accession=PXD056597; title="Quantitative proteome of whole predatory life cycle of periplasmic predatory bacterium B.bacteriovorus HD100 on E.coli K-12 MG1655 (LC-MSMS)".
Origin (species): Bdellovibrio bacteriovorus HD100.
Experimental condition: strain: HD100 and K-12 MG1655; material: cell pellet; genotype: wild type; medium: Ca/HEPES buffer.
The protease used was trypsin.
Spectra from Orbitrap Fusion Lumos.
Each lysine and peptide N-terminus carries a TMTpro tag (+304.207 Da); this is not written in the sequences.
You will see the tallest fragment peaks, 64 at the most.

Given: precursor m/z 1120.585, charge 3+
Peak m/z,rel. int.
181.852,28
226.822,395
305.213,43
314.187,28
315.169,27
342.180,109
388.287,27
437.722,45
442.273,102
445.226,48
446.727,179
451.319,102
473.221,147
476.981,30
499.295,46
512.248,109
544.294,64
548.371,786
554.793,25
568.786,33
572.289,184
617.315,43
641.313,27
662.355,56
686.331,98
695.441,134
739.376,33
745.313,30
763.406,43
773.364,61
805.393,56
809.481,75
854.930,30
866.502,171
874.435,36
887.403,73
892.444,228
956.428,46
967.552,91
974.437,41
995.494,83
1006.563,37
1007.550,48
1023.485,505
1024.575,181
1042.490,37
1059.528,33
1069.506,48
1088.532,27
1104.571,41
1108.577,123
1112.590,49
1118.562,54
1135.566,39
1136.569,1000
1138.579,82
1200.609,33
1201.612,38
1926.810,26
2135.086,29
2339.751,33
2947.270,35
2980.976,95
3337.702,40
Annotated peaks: {"451.319": "y(1)", "548.371": "y(2)", "695.441": "y(3)", "809.481": "y(4)", "866.502": "y(5)", "967.552": "y(6)", "1024.575": "y(7)", "1112.590": "y(18)(2+)", "442.273": "b(1)", "499.295": "b(2)", "662.355": "b(3)", "763.406": "b(4)", "892.444": "b(5)", "446.727": "b(5)(2+)", "1023.485": "b(6)", "512.248": "b(6)(2+)", "1136.569": "b(7)", "568.786": "b(7)(2+)", "617.315": "b(8)(2+)", "739.376": "b(10)(2+)", "1006.563": "y(7)-H2O", "1007.550": "y(7)-NH3", "874.435": "b(5)-H2O", "437.722": "b(5)-H2O(2+)", "1118.562": "b(7)-H2O", "995.494": "a(6)", "1108.577": "a(7)", "342.180": "int(PPF)", "473.221": "int(PPFM)", "572.289": "int(PPFMV)", "686.331": "int(PPFMVN)", "305.213": "intact tag"}
Peptide: HGYTEMIPPFMVNSNSLLGTGNFPK
Confidence: very strong
Alternative assignments: n/a
Modifications: only the fixed ones
Theoretical neutral mass: 3358.7339 Da
Bonds covered: 16 of 24
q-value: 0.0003
Source protein: Serine--tRNA ligase (serS, Q6MRK1)
Position in protein: 196-220
Species: Bdellovibrio bacteriovorus